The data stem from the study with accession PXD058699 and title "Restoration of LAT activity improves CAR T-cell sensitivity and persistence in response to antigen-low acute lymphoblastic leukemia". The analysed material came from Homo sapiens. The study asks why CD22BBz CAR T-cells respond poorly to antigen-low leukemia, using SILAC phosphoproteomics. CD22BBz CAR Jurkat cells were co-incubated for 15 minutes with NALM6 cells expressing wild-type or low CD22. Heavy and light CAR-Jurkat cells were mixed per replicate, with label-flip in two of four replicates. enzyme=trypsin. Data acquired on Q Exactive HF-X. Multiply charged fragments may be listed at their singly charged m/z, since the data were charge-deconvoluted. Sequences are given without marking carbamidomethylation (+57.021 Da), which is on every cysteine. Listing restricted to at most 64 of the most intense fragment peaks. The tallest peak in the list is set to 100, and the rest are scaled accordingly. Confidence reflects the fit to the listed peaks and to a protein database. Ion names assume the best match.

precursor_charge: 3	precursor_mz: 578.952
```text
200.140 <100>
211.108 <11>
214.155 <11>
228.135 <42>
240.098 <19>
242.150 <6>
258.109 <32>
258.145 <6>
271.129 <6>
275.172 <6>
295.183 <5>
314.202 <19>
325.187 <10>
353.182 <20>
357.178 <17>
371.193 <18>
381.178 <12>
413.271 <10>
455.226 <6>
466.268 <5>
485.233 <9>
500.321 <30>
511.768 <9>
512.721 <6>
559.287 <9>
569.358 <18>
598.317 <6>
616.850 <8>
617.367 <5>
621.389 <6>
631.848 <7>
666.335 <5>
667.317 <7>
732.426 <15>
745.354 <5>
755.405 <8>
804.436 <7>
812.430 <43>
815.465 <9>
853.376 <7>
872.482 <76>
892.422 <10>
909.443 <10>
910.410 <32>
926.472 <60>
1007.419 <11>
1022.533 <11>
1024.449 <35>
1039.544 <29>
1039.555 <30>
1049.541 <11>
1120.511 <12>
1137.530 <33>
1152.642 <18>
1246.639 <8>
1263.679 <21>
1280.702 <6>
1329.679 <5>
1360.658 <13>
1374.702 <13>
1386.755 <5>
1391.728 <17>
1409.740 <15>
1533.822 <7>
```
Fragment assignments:
200.14  a2
211.11  b2-NH3
228.14  b2
240.10  internal-EQ-H2O
242.15  y4-NH3++
258.11  internal-EQ
258.15  y2-NH3
275.17  y2
353.18  internal-LEQ-H2O
357.18  b3
371.19  internal-LEQ
485.23  b4
500.32  y4
512.72  y9++
598.32  b5
667.32  y5
745.35  y13-H2O++
755.41  y7-H3PO4
812.43  y8-H3PO4
853.38  y7
910.41  y8
926.47  y9-H3PO4
1007.42  y9-NH3
1024.45  y9
1039.56  y10-H3PO4
1120.51  y10-NH3
1137.53  y10
1152.64  y11-H3PO4
1280.70  y12-H3PO4
1360.66  y12-H2O
1409.74  y13-H3PO4
What it could be:
- NLEQILNGGES[Phospho]PKQK: 99%
Modifications: phosphorylation on S11 | Theoretical neutral mass: 1733.8349 Da | Explained intensity: 62% | Cleavages seen: 10 of 14 | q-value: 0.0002 | Protein match: Striatin-3 (STRN3, Q13033) | Taxon: Homo sapiens | Residues whose order the peaks leave open: N1-L2, G9-E10, P12-K13, Q14-K15